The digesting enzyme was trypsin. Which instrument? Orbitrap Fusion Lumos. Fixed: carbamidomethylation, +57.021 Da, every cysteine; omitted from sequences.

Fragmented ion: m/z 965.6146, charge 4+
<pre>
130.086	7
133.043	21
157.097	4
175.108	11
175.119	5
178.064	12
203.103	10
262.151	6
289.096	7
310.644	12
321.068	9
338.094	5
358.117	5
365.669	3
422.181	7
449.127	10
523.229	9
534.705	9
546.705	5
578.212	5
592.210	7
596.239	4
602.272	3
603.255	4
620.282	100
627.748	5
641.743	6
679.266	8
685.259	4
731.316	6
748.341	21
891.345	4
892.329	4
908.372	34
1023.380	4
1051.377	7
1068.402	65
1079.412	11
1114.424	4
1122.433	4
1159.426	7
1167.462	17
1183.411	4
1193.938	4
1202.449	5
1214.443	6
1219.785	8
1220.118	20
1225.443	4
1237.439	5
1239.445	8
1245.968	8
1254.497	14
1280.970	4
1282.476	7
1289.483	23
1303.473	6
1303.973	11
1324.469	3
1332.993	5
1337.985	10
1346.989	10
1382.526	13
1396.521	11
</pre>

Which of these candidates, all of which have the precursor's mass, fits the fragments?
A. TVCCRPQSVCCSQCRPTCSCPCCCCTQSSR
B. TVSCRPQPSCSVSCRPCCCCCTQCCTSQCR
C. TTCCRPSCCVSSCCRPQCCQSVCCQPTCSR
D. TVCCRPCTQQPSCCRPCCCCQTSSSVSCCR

Option C: TTCCRPSCCVSSCCRPQCCQSVCCQPTCSR. Matching the b and y ions to the spectrum gives 3 for A, 1 for B, 31 for C and 2 for D.

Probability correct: 99%
Assignments:
y1: 175.12
y2: 262.15
y3: 422.18
y4: 523.23
y5: 620.28
y5++: 310.64
y6: 748.34
y7: 908.37
y8: 1068.40
y8++: 534.71
y9: 1167.46
y10: 1254.50
y17++: 1122.43
y18++: 1202.45
y19++: 1245.97
y20++: 1289.48
y28+++: 1219.79
b2: 203.10
b5: 679.27
b8: 1023.38
b9: 1183.41
b9++: 592.21
b10: 1282.48
b10++: 641.74
b11++: 685.26
b17++: 1079.41
b18++: 1159.43
b19++: 1239.45
b20++: 1303.47
b21++: 1346.99
b22++: 1396.52
y5-H2O: 602.27
y5-NH3: 603.26
y6-NH3: 731.32
y6-H2O++: 365.67
y7-NH3: 891.35
y8-NH3: 1051.38
y18-NH3++: 1193.94
y20-NH3++: 1280.97
b21-H2O++: 1337.99
a2: 175.11
internal QC: 289.10
internal CC: 321.07
internal QCC: 449.13
imm(C(cam)): 133.04
y28+++ isotope: 1220.12
b20++ isotope: 1303.97